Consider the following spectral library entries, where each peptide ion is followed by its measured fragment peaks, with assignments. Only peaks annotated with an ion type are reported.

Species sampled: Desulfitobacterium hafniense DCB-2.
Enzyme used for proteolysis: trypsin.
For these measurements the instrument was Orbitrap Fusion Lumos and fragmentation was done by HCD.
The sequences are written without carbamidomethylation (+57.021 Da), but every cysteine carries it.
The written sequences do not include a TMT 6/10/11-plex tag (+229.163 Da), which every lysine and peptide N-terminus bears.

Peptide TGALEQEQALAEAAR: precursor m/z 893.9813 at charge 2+
101.071,10 Q immonium
158.093,25 y1-NH3
175.120,75 y1
185.129,12 int AL
200.104,9 int QA
201.088,19 int AE
229.130,17 y2-NH3
230.171,100 whole tag
240.099,35 int EQ-H2O
246.157,12 y2
258.109,40 int EQ
272.125,13 int AEA
300.168,14 y3-NH3
303.224,29 a1
311.136,10 int EQA-H2O
314.172,9 int ALE
317.194,51 y3
329.147,10 int EQA
331.219,28 b1
368.158,9 int QEQ-H2O
371.194,11 int LEQ
386.168,16 int QEQ
388.241,43 b2
431.283,43 a3
446.238,11 y4
459.279,86 b3
479.758,12 y9^2+
517.275,17 y5
544.368,22 a4
572.363,72 b4
630.359,15 y6
673.411,18 a5
701.405,96 b5
801.470,12 a6
811.449,10 b6-H2O
829.461,93 b6
930.513,13 a7
958.505,67 b7
1058.571,12 a8
1068.549,11 b8-H2O
1069.532,15 b8-NH3
1086.562,83 b8
1157.603,35 b9
1215.600,27 y11
1270.687,9 b10
1328.683,20 y12
1399.721,11 y13
1456.742,32 y14
Probability correct: 99%

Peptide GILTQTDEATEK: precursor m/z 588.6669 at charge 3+
101.071,10 Q immonium
102.055,7 E immonium
173.093,5 int AT
189.088,4 int TD-CO
199.072,4 int TD-H2O
212.104,11 int TQ-H2O
217.083,20 int TD
230.115,9 int TQ
230.171,32 whole tag
245.078,17 int DE
287.193,15 b1
316.116,3 int DEA
328.116,5 int TDE-H2O
330.202,3 y4-H2O^2+
346.127,6 int TDE
372.283,22 a2
376.278,74 y1
400.279,74 b2
485.368,11 a3
487.311,11 y2-H2O
505.322,60 y2
513.363,100 b3
586.417,7 a4
596.401,39 b4-H2O
606.370,70 y3
614.412,56 b4
659.397,12 y4-H2O
677.407,33 y4
714.476,9 a5
724.460,8 b5-H2O
742.471,35 b5
788.440,10 y5-H2O
806.451,11 y5
815.524,3 a6
843.519,8 b6
903.468,4 y6-H2O
921.479,7 y6
941.524,4 b7-NH3
958.547,21 b7
1022.528,4 y7
1087.590,5 b8
Probability correct: 99%

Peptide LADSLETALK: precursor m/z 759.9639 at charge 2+
230.171,100 whole tag
315.260,19 a1
343.256,28 b1
376.277,55 y1
414.293,12 b2
489.362,17 y2
529.321,54 b3
560.399,14 y3
616.353,23 b4
661.447,19 y4
701.442,9 a5
729.437,15 b5
750.959,7 precursor-H2O^2+
790.490,15 y5
830.485,6 a6
858.480,29 b6
903.575,6 y6
941.510,12 b7-H2O
959.528,21 b7
990.607,26 y7
1012.555,8 b8-H2O
1030.565,17 b8
1105.634,10 y8
1143.650,10 b9
1176.671,17 y9
Probability correct: 99%

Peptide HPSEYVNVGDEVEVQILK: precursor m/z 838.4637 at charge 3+
136.076,19 Y immonium
173.056,7 int GD
186.124,12 int VN-CO
201.124,11 int EV-CO
211.108,8 int EV-H2O
214.119,16 int VN
228.135,9 int VQ
229.119,13 int EV
230.171,56 whole tag
245.077,10 int DE
267.156,5 b3-H2O^2+
272.125,7 int VGD
276.161,6 b3^2+
302.099,12 int GDE
331.678,15 b4-H2O^2+
339.167,7 int EVQ-H2O
339.235,14 a1
340.683,35 b4^2+
357.178,7 int EVQ
367.230,74 b1
376.277,74 y1
386.168,6 int NVGD
401.168,8 int VGDE
413.209,6 b5-H2O^2+
422.215,60 b5^2+
471.749,19 b6^2+
477.199,7 int PSEY
489.362,100 y2
528.771,51 b7^2+
551.316,6 b3
578.305,25 b8^2+
602.446,55 y3
652.364,9 a4
655.817,7 b10-NH3^2+
664.330,14 b10^2+
680.359,54 b4
690.312,6 int PSEYVN
713.479,12 y4-NH3
720.337,5 b11-NH3^2+
728.851,11 b11^2+
730.505,42 y4
815.428,18 a5
829.573,26 y5
843.422,71 b5
914.497,10 a6
942.491,45 b6
958.616,21 y6
1056.534,54 b7
1057.686,7 y7
1155.602,12 b8
1212.623,5 b9
1327.651,11 b10
1456.693,8 b11
Probability correct: 99%

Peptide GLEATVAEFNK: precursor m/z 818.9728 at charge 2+
120.081,5 F immonium
230.171,100 whole tag
259.198,7 a1
287.193,28 b1
372.282,24 a2
376.277,24 y1
400.278,21 b2
473.294,4 y2-NH3
490.321,21 y2
501.326,20 a3
529.321,52 b3
572.362,6 a4
600.358,30 b4
637.390,17 y3
673.411,14 a5
683.395,10 b5-H2O
701.406,47 b5
766.432,14 y4
772.479,10 a6
782.464,5 b6-H2O
800.474,33 b6
837.470,27 y5
871.511,26 b7
936.538,10 y6
972.554,4 a8
1000.554,30 b8
1037.586,11 y7
1108.623,11 y8
1119.628,5 a9
1147.623,7 b9
1237.670,5 y9
1261.661,3 b10
Probability correct: 99%

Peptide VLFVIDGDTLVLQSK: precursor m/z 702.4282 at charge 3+
120.081,20 F immonium
173.056,9 int DG
199.072,8 int DT-H2O
217.083,7 int DT
229.119,18 int ID
230.171,58 whole tag
287.183,7 y3-H2O^2+
288.083,10 int DGD
329.240,20 b1
376.277,63 y1
389.132,7 int DGDT
401.168,12 int IDGD
442.325,37 b2
463.310,77 y2
574.343,19 y3-NH3
589.394,56 b3
591.369,66 y3
688.462,100 b4
704.454,67 y4
801.547,47 b5
803.524,23 y5
916.575,42 b6
973.598,7 b7
1088.624,36 b8
1171.660,36 b9-H2O
1189.674,26 b9
Probability correct: 99%